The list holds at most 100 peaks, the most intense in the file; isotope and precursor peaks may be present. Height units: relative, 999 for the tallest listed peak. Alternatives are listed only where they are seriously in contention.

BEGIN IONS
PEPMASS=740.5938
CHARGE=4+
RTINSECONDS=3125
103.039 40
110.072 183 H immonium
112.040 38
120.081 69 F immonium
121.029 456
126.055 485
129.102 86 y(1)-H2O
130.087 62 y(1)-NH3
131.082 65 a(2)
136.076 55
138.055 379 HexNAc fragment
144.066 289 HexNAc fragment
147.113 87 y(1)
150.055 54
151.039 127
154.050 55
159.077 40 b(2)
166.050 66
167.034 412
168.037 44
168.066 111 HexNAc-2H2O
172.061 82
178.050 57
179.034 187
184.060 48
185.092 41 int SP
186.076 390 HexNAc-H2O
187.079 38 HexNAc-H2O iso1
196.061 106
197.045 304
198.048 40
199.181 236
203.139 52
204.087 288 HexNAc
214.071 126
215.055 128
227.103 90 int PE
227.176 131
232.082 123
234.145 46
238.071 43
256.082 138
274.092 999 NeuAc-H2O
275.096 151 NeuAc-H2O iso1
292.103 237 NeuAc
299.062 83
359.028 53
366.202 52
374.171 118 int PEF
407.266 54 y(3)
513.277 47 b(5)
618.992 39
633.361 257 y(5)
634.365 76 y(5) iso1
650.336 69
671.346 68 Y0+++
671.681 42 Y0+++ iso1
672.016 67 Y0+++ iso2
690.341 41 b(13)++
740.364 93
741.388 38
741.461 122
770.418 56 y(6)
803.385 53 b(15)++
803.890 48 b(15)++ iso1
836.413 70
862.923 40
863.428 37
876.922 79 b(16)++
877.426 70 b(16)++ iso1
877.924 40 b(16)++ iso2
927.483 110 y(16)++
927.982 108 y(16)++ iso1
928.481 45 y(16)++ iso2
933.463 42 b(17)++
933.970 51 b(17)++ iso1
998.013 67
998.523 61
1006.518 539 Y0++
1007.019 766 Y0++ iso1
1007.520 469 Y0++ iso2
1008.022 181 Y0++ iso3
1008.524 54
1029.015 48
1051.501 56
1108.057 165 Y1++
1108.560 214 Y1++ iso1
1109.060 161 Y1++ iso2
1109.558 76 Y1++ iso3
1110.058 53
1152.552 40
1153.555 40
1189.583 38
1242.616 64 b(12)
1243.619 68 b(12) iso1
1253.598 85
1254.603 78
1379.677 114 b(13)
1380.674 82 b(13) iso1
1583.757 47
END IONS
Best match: ASPTRPSSMVVEHPEFLK with O-linked sugar of composition HexNAc1Hex1NeuAc2 (+947.323 Da) (unlocalised)
Probability correct: 0.90
Precursor neutral mass: 2958.346 Da

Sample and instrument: Taxonomy: Equus caballus. The sample was digested using trypsin. Instrument | Q Exactive.